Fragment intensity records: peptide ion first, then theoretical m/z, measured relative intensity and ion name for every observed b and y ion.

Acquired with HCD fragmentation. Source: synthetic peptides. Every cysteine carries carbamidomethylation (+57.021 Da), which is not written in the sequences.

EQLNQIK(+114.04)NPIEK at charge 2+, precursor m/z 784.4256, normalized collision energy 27
147.113 19 y1
258.108 49 b2
276.155 25 y2
371.193 16 b3
485.235 11 b4
486.292 84 y4
599.333 17 y9²⁺
600.335 65 y5
613.294 15 b5
655.875 22 y10²⁺
726.378 14 b6
842.473 100 y6
955.557 70 y7
968.516 11 b7
1082.559 18 b8
1083.616 32 y8
1197.659 69 y9
1292.696 11 b10
1310.743 27 y10

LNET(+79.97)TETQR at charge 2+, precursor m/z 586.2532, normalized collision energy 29
175.119 18 y1
228.134 100 b2
303.178 14 y2
357.177 27 b3
404.225 49 y3
472.690 10 y7²⁺
529.711 47 y8²⁺
533.268 69 y4
634.315 89 y5
815.329 20 y6
944.372 51 y7
1058.415 25 y8

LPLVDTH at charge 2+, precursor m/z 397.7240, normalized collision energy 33
156.077 100 y1
211.144 57 b2
257.124 91 y2
324.228 2 b3
341.182 80 y6²⁺
372.151 51 y3
471.220 86 y4
584.304 81 y5
681.357 20 y6

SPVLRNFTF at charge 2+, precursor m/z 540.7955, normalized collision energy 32
166.086 68 y1
185.092 42 b2
267.134 31 y2
284.160 20 b3
334.198 6 b6²⁺
397.245 3 b4
407.732 5 b7²⁺
458.256 4 b8²⁺
497.279 22 y8²⁺
553.346 9 b5
667.389 23 b6
684.346 33 y5
797.430 100 y6
814.457 36 b7
896.499 87 y7
915.505 27 b8
993.552 7 y8

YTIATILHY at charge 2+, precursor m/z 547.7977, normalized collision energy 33
182.081 20 y1
265.118 53 b2
319.140 100 y2
378.202 2 b3
432.224 34 y3
449.239 2 b4
545.308 13 y4
646.356 42 y5
717.393 82 y6
830.477 69 y7
913.514 6 b8
931.525 23 y8

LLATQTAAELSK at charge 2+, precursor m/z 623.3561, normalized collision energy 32
147.113 6 y1
227.175 99 b2
234.145 17 y2
298.213 20 b3
347.229 16 y3
399.260 5 b4
424.230 3 y8²⁺
474.753 4 y9²⁺
476.271 15 y4
547.309 21 y5
566.814 1 y11²⁺
618.346 27 y6
719.393 59 y7
847.452 28 y8
948.500 53 y9
1019.537 100 y10
1132.621 9 y11

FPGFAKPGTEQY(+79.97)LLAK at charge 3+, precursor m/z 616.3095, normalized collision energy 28
147.113 14 y1
218.150 11 y2
245.128 14 b2
302.150 9 b3
600.289 16 y10²⁺
664.336 11 y11²⁺
687.348 5 y5
699.855 18 y12²⁺
702.305 5 b12²⁺
758.847 5 b13²⁺
773.389 20 y13²⁺
801.900 100 y14²⁺
815.406 7 y6
850.426 27 y15²⁺
1102.518 5 y9
1199.571 41 y10

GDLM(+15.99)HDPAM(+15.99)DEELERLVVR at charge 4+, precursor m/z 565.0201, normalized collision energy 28
173.056 7 b2
175.119 5 y1
286.140 1 b3
321.724 4 y5²⁺
343.134 4 b6²⁺
391.661 6 b7²⁺
427.179 23 b8²⁺
433.175 2 b4
442.787 7 y7²⁺
468.910 5 y11³⁺
500.697 7 b9²⁺
507.309 25 y8²⁺
524.940 20 y13³⁺
558.210 5 b10²⁺
571.830 28 y9²⁺
608.969 11 y15³⁺
629.344 100 y10²⁺
657.980 20 y16³⁺
685.261 22 b6
687.253 3 b12²⁺
695.675 27 y17³⁺
702.861 96 y11²⁺
738.380 13 y12²⁺
786.906 14 y13²⁺
844.420 4 y14²⁺
853.351 12 b8
912.949 2 y15²⁺

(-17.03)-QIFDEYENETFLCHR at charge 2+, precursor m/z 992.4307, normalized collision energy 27
175.119 37 y1
225.123 2 b2
312.178 50 y2
372.192 21 b3
472.209 100 y3
487.219 84 b4
538.751 7 y8²⁺
585.293 64 y4
603.272 12 y9²⁺
616.261 98 b5
684.804 46 y10²⁺
732.361 60 y5
749.325 44 y11²⁺
779.325 34 b6
806.838 28 y12²⁺
833.409 78 y6
880.373 28 y13²⁺
908.367 17 b7
962.451 43 y7
1022.410 3 b8
1076.494 92 y8
1151.453 31 b9
1205.537 88 y9
1252.500 7 b10
1368.600 52 y10
1497.643 8 y11
1612.670 6 y12
1809.742 2 b14

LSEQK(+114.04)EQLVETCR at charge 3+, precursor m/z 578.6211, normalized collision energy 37
175.119 13 y1
201.123 14 b2
330.166 3 b3
335.150 8 y2
415.206 2 b6²⁺
436.197 39 y3
458.225 5 b4
479.235 1 b7²⁺
565.240 100 y4
664.308 92 y5
700.362 4 b5
777.392 41 y6
829.405 3 b6
905.451 20 y7
957.464 5 b7
1034.494 21 y8
1070.548 1 b8
1276.631 4 y9